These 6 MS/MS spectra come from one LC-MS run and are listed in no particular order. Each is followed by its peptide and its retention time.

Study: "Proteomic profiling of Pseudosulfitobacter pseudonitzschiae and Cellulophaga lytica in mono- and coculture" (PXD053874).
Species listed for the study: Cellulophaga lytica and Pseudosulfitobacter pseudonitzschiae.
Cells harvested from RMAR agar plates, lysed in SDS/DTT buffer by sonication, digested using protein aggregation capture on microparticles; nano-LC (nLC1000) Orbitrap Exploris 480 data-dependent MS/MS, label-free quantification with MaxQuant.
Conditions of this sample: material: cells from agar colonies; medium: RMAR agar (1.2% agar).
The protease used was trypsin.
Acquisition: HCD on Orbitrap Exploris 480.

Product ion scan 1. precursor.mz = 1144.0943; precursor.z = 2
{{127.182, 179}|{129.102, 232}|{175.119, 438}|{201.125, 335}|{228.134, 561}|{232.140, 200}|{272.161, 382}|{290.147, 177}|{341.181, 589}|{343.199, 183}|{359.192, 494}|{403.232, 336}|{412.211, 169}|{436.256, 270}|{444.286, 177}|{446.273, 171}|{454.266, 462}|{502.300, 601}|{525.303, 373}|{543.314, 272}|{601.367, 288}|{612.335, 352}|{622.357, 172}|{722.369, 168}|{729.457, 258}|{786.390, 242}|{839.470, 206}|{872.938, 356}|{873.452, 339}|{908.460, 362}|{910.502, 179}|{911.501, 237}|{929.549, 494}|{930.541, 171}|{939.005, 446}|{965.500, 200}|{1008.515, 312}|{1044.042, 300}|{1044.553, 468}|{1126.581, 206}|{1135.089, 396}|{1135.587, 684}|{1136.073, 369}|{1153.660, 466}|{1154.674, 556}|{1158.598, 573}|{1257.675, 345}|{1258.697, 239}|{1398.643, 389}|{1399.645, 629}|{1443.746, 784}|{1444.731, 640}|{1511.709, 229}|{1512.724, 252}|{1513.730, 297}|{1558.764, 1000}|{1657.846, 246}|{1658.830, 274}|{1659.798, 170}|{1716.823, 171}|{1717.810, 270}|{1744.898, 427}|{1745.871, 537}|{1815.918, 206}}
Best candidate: SIASLASVDGEVNDAEKVVLDR
Probability correct: 99%
Assigned peaks: 175.119 is y1; 290.147 is y2; 403.232 is y3; 502.300 is y4; 601.367 is y5; 729.457 is y6; 929.549 is y8; 1044.553 is y9; 1158.598 is y10; 1257.675 is y11; 1443.746 is y13; 722.369 is y13^2; 1558.764 is y14; 1657.846 is y15; 1744.898 is y16; 872.938 is y16^2; 1815.918 is y17; 908.460 is y17^2; 1008.515 is y19^2; 1044.042 is y20^2; 201.125 is b2; 272.161 is b3; 359.192 is b4; 543.314 is b6; 341.181 is b4-18; 454.266 is b5-18; 525.303 is b6-18; 612.335 is b7-18; 1135.089 is parent-18^2; 1135.587 is parent-17^2; 343.199 is internal-ASLA
RT: 40.2 min

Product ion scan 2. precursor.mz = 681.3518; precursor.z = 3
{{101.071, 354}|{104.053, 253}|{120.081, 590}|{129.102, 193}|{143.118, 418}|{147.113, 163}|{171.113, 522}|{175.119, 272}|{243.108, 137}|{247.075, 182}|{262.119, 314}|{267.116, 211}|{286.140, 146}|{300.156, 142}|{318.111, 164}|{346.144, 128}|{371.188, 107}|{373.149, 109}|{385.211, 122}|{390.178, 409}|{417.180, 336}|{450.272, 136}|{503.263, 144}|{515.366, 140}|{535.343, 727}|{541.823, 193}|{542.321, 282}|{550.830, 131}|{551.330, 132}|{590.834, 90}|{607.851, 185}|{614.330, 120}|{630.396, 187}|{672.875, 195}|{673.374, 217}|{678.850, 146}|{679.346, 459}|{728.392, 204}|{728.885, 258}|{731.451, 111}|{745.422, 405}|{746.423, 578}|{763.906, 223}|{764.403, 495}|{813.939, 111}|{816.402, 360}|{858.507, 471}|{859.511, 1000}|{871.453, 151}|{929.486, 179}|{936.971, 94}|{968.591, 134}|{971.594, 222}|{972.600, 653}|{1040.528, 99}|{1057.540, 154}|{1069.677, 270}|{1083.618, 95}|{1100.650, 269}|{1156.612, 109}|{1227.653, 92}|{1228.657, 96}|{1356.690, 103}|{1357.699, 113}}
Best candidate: VAMDVAVEAVQIHGGN(deam)GFVK
Probability correct: 95%
Assigned peaks: 147.113 is y1; 450.272 is y4; 679.346 is y7; 816.402 is y8; 929.486 is y9; 1057.540 is y10; 1156.612 is y11; 1227.653 is y12; 614.330 is y12^2; 1356.690 is y13; 678.850 is y13^2; 728.392 is y14^2; 763.906 is y15^2; 171.113 is b2; 417.180 is b4; 129.102 is y1-18; 1040.528 is y10-17; 143.118 is a2; 286.140 is internal-DVA; 300.156 is internal-AVE; 318.111 is internal-AMD; 346.144 is internal-MDV; 385.211 is internal-DVAV; 101.071 is Imm-Q; 104.053 is Imm-M; 120.081 is Imm-F; 1228.657 is y12 M+1; 1357.699 is y13 M+1
RT: 32.5 min

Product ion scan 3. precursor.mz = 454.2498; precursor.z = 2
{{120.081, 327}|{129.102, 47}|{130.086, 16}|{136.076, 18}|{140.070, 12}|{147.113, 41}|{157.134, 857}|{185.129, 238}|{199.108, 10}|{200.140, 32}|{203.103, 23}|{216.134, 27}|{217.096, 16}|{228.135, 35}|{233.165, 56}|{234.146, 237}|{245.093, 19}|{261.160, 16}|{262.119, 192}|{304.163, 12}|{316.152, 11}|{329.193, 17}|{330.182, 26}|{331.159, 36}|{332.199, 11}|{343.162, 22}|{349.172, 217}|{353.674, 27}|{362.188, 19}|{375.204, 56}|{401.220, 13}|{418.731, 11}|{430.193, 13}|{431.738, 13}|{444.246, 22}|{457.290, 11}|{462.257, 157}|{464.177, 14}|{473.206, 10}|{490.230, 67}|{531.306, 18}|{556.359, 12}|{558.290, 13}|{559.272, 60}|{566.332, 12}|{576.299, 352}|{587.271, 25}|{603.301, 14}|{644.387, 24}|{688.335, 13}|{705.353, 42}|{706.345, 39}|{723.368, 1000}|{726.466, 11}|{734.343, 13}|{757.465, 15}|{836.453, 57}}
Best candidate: ALFNIDSK
Probability correct: 99%
Assigned peaks: 147.113 is y1; 234.146 is y2; 349.172 is y3; 462.257 is y4; 576.299 is y5; 723.368 is y6; 362.188 is y6^2; 836.453 is y7; 418.731 is y7^2; 185.129 is b2; 332.199 is b3; 129.102 is y1-18; 130.086 is y1-17; 216.134 is y2-18; 331.159 is y3-18; 444.246 is y4-18; 558.290 is y5-18; 559.272 is y5-17; 705.353 is y6-18; 706.345 is y6-17; 353.674 is y6-17^2; 157.134 is a2; 200.140 is internal-NI-28; 228.135 is internal-NI; 233.165 is internal-LF-28; 261.160 is internal-LF; 262.119 is internal-FN; 316.152 is internal-IDS; 343.162 is internal-NID; 375.204 is internal-LFN; 430.193 is internal-NIDS; 490.230 is internal-FNID; 120.081 is Imm-F
RT: 28.2 min

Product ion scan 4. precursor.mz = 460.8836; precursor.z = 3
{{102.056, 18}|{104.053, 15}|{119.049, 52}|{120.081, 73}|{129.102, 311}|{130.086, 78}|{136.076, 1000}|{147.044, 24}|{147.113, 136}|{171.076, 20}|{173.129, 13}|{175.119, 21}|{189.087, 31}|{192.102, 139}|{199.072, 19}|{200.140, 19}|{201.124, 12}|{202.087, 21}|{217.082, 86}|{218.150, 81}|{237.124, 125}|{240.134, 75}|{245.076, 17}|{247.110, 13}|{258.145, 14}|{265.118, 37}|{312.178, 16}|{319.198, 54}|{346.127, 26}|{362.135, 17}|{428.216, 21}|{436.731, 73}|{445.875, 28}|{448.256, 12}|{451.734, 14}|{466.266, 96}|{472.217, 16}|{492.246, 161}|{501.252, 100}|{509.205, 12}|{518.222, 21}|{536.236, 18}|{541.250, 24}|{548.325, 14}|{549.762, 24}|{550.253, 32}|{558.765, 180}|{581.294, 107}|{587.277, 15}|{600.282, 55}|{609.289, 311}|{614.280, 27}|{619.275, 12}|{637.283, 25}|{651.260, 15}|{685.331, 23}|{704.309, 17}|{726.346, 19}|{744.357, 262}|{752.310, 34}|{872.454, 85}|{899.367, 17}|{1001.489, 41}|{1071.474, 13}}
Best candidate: YTDEKYDFTAK
Probability correct: 99%
Assigned peaks: 147.113 is y1; 218.150 is y2; 319.198 is y3; 466.266 is y4; 581.294 is y5; 744.357 is y6; 872.454 is y7; 436.731 is y7^2; 1001.489 is y8; 501.252 is y8^2; 558.765 is y9^2; 609.289 is y10^2; 265.118 is b2; 637.283 is b5; 129.102 is y1-18; 130.086 is y1-17; 200.140 is y2-18; 201.124 is y2-17; 448.256 is y4-18; 726.346 is y6-18; 428.216 is y7-17^2; 492.246 is y8-18^2; 549.762 is y9-18^2; 550.253 is y9-17^2; 600.282 is y10-18^2; 247.110 is b2-18; 362.135 is b3-18; 619.275 is b5-18; 237.124 is a2; 189.087 is internal-TD-28; 199.072 is internal-TD-18; 217.082 is internal-TD; 240.134 is internal-EK-18; 245.076 is internal-DE; 258.145 is internal-EK; 346.127 is internal-TDE; 536.236 is internal-DEKY; 102.056 is Imm-E; 120.081 is Imm-F; 136.076 is Imm-Y
RT: 17.5 min

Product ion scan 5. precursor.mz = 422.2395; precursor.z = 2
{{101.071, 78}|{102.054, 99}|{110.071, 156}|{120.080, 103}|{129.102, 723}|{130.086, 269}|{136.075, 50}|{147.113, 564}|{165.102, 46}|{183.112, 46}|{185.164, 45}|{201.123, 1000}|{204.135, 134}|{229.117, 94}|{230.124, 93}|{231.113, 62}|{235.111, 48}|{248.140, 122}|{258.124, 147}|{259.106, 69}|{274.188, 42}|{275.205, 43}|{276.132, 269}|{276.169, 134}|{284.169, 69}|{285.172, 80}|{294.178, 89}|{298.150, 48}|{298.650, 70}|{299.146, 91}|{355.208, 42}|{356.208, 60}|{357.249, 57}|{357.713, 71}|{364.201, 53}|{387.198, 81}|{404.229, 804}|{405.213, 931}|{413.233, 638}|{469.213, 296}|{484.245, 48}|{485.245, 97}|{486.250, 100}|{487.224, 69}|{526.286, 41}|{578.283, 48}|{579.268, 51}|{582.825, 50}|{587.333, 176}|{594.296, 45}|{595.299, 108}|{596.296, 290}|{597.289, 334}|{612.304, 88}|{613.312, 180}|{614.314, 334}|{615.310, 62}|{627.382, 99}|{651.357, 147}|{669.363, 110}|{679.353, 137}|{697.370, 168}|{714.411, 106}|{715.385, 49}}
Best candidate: ESNRPLK
Probability correct: 95%
Assigned peaks: 147.113 is y1; 357.249 is y3; 627.382 is y5; 357.713 is y6^2; 487.224 is b4; 697.370 is b6; 129.102 is y1-18; 130.086 is y1-17; 469.213 is b4-18; 235.111 is b4-18^2; 679.353 is b6-18; 102.054 is a1; 669.363 is a6; 413.233 is parent-18^2
RT: 7.8 min

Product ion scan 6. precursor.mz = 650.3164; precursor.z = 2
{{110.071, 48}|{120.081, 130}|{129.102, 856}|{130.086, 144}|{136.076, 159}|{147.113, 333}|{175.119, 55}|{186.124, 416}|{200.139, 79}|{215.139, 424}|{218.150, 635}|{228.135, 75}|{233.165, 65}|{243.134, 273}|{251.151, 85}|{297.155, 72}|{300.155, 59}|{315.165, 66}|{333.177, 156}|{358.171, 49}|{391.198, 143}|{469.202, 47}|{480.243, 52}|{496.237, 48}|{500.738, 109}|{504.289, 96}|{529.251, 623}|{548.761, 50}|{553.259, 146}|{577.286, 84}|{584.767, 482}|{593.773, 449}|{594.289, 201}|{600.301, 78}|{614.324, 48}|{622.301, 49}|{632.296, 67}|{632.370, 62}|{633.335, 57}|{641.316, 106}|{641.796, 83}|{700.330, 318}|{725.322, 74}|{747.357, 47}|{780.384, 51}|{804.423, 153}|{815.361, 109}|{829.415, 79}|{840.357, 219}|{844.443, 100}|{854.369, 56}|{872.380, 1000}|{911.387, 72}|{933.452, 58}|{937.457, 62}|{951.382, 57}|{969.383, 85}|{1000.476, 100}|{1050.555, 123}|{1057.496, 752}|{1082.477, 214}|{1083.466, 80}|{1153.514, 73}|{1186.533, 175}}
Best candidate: IEGKGDFGYDAK
Probability correct: 99%
Assigned peaks: 147.113 is y1; 218.150 is y2; 333.177 is y3; 496.237 is y4; 553.259 is y5; 700.330 is y6; 815.361 is y7; 872.380 is y8; 1000.476 is y9; 500.738 is y9^2; 1057.496 is y10; 529.251 is y10^2; 1186.533 is y11; 593.773 is y11^2; 243.134 is b2; 300.155 is b3; 600.301 is b6; 1082.477 is b10; 1153.514 is b11; 129.102 is y1-18; 130.086 is y1-17; 200.139 is y2-18; 315.165 is y3-18; 854.369 is y8-18; 584.767 is y11-18^2; 215.139 is a2; 641.316 is parent-18^2; 641.796 is parent-17^2; 186.124 is internal-GK; 358.171 is internal-GKGD; 120.081 is Imm-F; 136.076 is Imm-Y
RT: 15.5 min